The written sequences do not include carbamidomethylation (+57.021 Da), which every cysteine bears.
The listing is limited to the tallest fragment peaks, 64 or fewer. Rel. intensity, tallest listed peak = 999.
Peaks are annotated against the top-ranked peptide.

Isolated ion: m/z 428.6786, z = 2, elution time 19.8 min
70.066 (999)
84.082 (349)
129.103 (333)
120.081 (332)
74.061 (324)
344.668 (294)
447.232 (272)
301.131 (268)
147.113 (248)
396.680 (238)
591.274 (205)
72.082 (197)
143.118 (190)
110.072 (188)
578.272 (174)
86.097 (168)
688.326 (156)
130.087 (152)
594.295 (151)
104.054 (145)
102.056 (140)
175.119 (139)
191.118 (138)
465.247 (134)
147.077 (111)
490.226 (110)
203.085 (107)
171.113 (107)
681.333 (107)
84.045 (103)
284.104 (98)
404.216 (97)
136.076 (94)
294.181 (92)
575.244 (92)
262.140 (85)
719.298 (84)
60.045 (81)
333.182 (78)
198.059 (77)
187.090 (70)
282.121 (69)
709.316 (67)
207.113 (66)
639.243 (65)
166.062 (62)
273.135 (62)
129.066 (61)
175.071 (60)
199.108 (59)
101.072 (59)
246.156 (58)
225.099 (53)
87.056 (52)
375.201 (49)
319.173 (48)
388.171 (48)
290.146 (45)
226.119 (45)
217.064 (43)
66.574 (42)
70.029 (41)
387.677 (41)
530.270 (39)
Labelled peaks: 147.113 = y1, 294.181 = y2, 465.247 = y4, 594.295 = y5, 709.316 = y6, 129.103 = y1-H2O, 130.087 = y1-NH3, 447.232 = y4-H2O, 396.680 = precursor-CH4SO^2, 84.045 = imm E-H2O, 84.082 = imm K-NH3, 87.056 = imm N, 102.056 = imm E, 104.054 = imm M, 120.081 = imm F
Interpretation: M(+15.99)DEGNFK (firm, 99%)
Modified residues: oxidation on M1
Intensity explained: 32%
Bond coverage: 5 of 6
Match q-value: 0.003
Protein: Neural cell adhesion molecule 1 (Ncam1, P13595)
Protein's organism: Mus musculus
Precursor neutral mass: 855.343 Da

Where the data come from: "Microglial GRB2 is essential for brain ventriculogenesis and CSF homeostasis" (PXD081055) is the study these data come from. The material is from Mus musculus. The sample: material: whole brain; genotype: wild type (Grb2 fl/fl control). The protease here was trypsin. Recorded with HCD fragmentation (instrument: Q Exactive Plus).